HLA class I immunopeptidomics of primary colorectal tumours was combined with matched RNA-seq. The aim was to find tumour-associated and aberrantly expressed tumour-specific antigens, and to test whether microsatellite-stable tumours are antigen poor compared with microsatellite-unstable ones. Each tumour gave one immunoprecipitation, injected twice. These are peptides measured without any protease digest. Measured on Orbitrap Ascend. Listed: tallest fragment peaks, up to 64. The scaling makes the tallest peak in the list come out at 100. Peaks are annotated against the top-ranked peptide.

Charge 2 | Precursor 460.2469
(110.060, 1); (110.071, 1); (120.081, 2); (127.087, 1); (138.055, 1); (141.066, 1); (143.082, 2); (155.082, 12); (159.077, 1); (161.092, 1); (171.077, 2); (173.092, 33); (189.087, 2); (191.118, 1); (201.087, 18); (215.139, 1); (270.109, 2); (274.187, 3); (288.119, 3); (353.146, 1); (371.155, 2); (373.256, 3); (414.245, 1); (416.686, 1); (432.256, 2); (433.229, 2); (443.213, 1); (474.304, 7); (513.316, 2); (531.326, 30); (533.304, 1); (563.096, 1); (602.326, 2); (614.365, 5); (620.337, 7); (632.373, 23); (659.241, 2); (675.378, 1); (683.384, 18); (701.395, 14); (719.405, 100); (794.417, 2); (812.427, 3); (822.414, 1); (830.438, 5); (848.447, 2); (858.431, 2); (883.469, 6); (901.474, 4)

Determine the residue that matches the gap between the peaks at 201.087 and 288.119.
A residue mass of 87.032, that of serine (S), matches the observed gap of 87.032.

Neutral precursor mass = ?
A neutral mass of 918.479 Da follows from (m/z − 1.00728) × 2.

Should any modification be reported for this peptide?
No modifications to list.

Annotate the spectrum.
ion	m/z
y2 +RV	274.19
y3 +V	373.26
y4 +T	474.30
y5 +G	531.33
y6 +T	632.37
y7 +S	719.41
y8 +E	848.45
b2 +AE	201.09
b3 +S	288.12
y5-H2O	513.32
y6-H2O	614.37
y7-H2O	701.40
y8-H2O	830.44
b3-H2O	270.11
b4-H2O	371.16
a2	173.09
internal-TG-H2O	141.07
internal-TG	159.08
internal-ST-CO	161.09
internal-ST-H2O	171.08
internal-ST	189.09
internal-GTVR	414.25

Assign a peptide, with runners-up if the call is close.
AESTGTVRV
Conf.: 99%

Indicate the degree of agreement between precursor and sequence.
The m/z calculates to 460.2458, so the error is +2.4 ppm.

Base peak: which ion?
The signal at m/z 719.405 is annotated y7: the last 7 residues (STGTVRV), charge 1+.